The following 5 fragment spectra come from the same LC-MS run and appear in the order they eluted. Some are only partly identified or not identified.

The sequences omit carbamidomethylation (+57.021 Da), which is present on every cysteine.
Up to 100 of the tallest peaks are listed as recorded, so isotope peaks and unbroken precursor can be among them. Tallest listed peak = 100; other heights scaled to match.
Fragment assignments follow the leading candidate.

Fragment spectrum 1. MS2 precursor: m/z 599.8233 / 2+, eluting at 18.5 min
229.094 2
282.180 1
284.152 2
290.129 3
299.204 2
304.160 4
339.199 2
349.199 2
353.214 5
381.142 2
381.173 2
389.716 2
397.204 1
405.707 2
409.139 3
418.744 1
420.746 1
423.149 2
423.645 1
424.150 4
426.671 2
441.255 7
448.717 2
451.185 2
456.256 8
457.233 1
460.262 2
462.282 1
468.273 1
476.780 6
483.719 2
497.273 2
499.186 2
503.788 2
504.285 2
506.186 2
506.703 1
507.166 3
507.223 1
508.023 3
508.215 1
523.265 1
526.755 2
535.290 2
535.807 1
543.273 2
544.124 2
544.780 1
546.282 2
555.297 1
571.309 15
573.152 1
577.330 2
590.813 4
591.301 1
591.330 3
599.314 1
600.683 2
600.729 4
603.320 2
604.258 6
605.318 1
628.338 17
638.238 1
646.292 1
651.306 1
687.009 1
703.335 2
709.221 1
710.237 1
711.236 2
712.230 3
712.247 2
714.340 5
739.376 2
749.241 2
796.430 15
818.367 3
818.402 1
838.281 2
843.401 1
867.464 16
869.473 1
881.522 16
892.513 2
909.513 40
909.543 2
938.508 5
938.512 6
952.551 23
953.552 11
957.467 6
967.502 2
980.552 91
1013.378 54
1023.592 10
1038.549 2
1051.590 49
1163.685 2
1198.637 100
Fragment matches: 796.430: b_8; 909.513: b_9; 980.552: b_10; 1051.590: b_11; 571.309: y_6-H2O; 389.716: b_8-H2O²⁺; 881.522: a_9; 952.551: a_10; 1023.592: a_11; 590.813: parent-H2O²⁺; 1198.637: parent; 953.552: a_10 13C
ID: DRPVAAVSIAAE
Est. probability: 60%
Also possible: -

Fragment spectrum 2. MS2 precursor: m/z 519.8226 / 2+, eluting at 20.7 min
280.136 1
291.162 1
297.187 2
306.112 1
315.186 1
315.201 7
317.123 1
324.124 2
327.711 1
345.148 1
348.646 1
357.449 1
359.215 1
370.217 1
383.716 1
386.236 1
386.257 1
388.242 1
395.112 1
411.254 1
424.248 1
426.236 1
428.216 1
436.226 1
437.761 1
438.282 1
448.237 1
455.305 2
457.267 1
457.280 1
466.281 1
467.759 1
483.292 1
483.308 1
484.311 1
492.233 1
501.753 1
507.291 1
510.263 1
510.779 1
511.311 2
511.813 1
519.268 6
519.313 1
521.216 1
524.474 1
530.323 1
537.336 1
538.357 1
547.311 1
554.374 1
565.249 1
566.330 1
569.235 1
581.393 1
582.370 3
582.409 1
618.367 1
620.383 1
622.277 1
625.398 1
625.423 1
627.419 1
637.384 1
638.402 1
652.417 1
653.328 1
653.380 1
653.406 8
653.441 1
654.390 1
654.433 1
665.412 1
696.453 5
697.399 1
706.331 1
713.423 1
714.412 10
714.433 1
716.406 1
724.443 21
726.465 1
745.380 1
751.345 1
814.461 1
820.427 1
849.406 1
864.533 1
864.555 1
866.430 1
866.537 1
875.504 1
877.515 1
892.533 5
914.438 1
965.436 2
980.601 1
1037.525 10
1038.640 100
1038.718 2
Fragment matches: 315.201: y_3; 386.236: y_4; 370.217: b_3; 582.370: b_5; 653.406: b_6; 724.443: b_7; 411.254: b_8²⁺; 892.533: b_9; 875.504: b_9-NH3; 437.761: b_9-H2O²⁺; 554.374: a_5; 696.453: a_7; 864.533: a_9; 511.311: parent-NH3²⁺; 1038.640: parent; 511.813: parent-NH3²⁺ 13C
ID: RVNLVAAPAK
Est. probability: 90%
Also possible: -
Chemical formula: C46H83N15O12
Precursor error: -3.8 ppm
Share of listed intensity explained: 68%
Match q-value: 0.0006
Protein's organism: Caulobacter vibrioides
Residues whose order the peaks leave open: R1-N3, L4-V5

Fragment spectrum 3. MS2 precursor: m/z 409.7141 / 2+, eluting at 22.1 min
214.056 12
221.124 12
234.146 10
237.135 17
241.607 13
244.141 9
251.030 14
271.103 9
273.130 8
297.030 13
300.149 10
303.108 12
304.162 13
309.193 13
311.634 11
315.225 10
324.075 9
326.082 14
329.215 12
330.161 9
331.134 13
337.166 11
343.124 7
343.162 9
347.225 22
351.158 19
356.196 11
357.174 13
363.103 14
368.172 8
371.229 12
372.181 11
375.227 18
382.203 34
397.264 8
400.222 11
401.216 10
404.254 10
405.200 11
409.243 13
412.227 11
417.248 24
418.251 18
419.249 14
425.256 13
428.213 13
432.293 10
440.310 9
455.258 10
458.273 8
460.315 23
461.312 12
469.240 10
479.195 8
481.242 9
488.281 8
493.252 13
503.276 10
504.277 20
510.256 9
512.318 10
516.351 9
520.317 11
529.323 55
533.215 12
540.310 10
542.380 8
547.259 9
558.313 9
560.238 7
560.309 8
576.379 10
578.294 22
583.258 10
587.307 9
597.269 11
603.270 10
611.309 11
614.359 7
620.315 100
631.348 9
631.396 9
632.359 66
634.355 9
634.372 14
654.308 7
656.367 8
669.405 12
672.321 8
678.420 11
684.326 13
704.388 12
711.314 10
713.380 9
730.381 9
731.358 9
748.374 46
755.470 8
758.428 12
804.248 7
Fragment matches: 234.146: y_2; 347.225: y_3; 460.315: y_4; 632.359: y_6; 672.321: b_7; 329.215: y_3-H2O; 558.313: y_5-NH3; 614.359: y_6-H2O; 654.308: b_7-H2O
ID: DAGDILSK
Est. probability: 60%
Also possible: DAGDLLSK - 30%
I/L variants: identical fragment masses.

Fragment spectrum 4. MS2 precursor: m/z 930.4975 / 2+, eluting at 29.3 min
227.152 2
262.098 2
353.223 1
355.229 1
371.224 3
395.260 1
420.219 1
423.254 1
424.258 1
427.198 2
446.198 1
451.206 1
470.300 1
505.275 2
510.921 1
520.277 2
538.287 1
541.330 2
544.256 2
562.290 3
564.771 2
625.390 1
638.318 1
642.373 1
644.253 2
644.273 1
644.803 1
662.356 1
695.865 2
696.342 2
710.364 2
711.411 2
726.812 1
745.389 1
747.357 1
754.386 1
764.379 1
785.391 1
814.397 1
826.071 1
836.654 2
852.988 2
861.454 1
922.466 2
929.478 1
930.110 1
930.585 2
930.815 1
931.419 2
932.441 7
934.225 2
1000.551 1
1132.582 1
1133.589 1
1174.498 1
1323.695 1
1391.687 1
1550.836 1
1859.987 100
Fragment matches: 423.254: y_3; 538.287: y_4; 764.379: y_6; 695.865: y_12²⁺; 745.389: y_13²⁺; 371.224: b_4; 470.300: b_5; 541.330: b_6; 642.373: b_7; 520.277: y_4-H2O; 747.357: y_6-NH3; 353.223: b_4-H2O; 711.411: b_8-H2O; 710.364: b_14-H2O²⁺
ID: GVTLVATSNRPPEDLYK
Est. probability: 90%
Also possible: -
Chemical formula: C82H134N22O27
Precursor error: +0.8 ppm
Share of listed intensity explained: 11%
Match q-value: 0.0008
Protein's organism: Caulobacter vibrioides
Residues whose order the peaks leave open: G1-L4, S8-P11, P12-E13, L15-K17

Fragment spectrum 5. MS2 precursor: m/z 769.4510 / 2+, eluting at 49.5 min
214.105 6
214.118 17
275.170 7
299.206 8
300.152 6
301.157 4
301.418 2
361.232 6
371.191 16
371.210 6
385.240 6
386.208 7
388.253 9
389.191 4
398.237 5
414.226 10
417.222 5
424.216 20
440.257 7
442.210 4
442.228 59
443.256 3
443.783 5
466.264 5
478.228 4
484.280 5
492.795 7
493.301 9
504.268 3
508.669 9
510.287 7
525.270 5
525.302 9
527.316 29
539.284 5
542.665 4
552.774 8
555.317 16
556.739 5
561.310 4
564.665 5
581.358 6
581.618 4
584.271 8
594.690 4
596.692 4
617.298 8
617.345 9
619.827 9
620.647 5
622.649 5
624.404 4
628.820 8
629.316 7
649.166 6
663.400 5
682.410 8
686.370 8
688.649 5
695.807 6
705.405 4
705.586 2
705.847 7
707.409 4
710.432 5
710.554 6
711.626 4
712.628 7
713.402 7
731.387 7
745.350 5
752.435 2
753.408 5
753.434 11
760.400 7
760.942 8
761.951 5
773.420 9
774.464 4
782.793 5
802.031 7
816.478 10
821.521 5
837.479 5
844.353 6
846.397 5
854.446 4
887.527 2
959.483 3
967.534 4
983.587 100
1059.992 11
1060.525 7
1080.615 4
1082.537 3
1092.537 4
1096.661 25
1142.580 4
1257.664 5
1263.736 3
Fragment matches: 275.170: y_2; 388.253: y_3; 983.587: y_9; 1096.661: y_10; 214.118: b_3; 442.228: b_5; 555.317: b_6; 1263.736: b_13; 424.216: b_5-H2O; 527.316: a_6; 760.942: parent-NH3²⁺; 300.152: int. ALD; 371.191: int. AALD; 525.302: int. PISNL
ID: AAALDIPISNLALQK
Est. probability: 90%
Also possible: -
Chemical formula: C69H120N18O21
Precursor error: -0.1 ppm
Share of listed intensity explained: 40%
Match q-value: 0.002
Protein's organism: Caulobacter vibrioides
Residues whose order the peaks leave open: L4-D5, P7-A12, Q14-K15

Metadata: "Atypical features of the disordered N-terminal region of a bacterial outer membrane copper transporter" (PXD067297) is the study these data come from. Organism of origin: Caulobacter vibrioides NA1000. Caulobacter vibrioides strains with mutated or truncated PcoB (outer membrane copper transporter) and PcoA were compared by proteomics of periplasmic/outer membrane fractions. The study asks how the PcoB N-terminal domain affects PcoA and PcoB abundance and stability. Sample conditions: strain: NA1000; medium: PYE. Proteins were subjected to digestion with trypsin. The instrument used was timsTOF Pro.